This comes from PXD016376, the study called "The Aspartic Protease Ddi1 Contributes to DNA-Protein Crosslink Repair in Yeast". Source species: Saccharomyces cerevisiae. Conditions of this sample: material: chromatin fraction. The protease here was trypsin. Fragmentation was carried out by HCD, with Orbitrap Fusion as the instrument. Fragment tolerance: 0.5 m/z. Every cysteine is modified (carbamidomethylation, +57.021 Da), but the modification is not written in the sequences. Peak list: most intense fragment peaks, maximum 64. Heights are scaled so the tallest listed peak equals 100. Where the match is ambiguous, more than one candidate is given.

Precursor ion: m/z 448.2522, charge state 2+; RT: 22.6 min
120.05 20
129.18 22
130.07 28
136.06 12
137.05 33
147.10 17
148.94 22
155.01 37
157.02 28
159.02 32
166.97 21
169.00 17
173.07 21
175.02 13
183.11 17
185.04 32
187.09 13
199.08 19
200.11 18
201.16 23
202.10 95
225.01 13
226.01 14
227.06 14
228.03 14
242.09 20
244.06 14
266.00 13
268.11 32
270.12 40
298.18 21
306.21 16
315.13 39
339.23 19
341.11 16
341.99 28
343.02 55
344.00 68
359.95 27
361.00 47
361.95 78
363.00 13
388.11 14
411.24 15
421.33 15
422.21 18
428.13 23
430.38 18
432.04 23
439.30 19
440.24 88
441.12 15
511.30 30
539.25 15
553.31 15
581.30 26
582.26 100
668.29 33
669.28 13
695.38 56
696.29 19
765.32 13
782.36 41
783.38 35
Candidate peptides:
  INDLPTSK(+8.01) | strong
Modified residues: a heavy SILAC label on K8
Theoretical neutral mass: 894.4902 Da
Precursor error: -0.4 ppm
Share of listed intensity explained: 26%
Observed mass: 894.490 Da
Peak annotations:
155.01  y1
242.09  y2
440.24  y4
668.29  y6
782.36  y7
228.03  b2
137.05  y1-H2O
225.01  y2-NH3
422.21  y4-H2O
765.32  y7-NH3
315.13  a3
343.02  b3 or y3
553.31  y5 or b5
439.30  precursor-H2O^2
441.12  y4 iso1
669.28  y6 iso1